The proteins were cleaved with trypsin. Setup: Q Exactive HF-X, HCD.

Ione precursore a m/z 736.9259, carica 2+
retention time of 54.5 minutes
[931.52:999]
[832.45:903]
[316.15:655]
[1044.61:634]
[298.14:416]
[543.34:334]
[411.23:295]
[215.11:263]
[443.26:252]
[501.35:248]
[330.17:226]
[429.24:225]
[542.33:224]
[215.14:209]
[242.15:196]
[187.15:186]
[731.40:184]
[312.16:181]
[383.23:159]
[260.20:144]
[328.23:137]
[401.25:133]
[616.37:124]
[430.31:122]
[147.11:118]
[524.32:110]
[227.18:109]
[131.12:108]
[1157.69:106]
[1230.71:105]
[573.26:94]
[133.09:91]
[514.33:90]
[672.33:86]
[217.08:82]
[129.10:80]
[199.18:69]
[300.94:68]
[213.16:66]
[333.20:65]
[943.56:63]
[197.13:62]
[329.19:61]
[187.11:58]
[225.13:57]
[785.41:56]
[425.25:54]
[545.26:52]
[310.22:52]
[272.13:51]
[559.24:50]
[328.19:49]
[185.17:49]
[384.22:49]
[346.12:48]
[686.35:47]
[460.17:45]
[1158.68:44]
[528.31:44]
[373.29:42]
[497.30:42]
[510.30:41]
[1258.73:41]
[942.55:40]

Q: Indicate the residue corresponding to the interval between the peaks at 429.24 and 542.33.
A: Delta = 113.09; match: leucine or isoleucine (L/I) (residue mass 113.08).

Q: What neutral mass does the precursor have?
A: The m/z less the proton mass (1.00728), all multiplied by 2, is 1471.837 Da.

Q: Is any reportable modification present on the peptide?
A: No, none.

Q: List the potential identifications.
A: {"VDTLLVTDDAGILK": 0.99}

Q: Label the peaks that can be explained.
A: 129.10: y1-H2O | 147.11: y1 | 185.17: LV-CO internal | 187.11: a2 | 187.15: TL-CO internal | 197.13: TL-H2O internal | 199.18: LL-CO internal | 213.16: LV internal | 215.11: b2 | 215.14: TL internal | 217.08: DT internal | 227.18: LL internal | 242.15: AGI internal | 260.20: y2 | 298.14: b3-H2O | 310.22: TLL-H2O internal | 312.16: DTL-H2O internal | 316.15: b3 | 328.23: TLL internal | 330.17: DTL internal | 373.29: y3 | 401.25: a4 | 411.23: b4-H2O | 429.24: b4 | 430.31: y4 | 443.26: DTLL internal | 501.35: y5 | 514.33: a5 | 524.32: b5-H2O | 542.33: b5 | 616.37: y6 | 731.40: y7 | 832.45: y8 | 931.52: y9 | 1044.61: y10 | 1157.69: y11

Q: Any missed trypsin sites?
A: None present.

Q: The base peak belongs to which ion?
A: The signal at m/z 931.52 corresponds to y9, namely the last 9 residues (VTDDAGILK), charge 1+.

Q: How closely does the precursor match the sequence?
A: +16.2 ppm, based on a calculated m/z of 736.9140.

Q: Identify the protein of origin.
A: Quaternary amine transport ATP-binding protein (MX635_04485, A0AAW8RDE6, Carnobacterium divergens), residues 280 to 293; number of other genes with the same peptide: 1.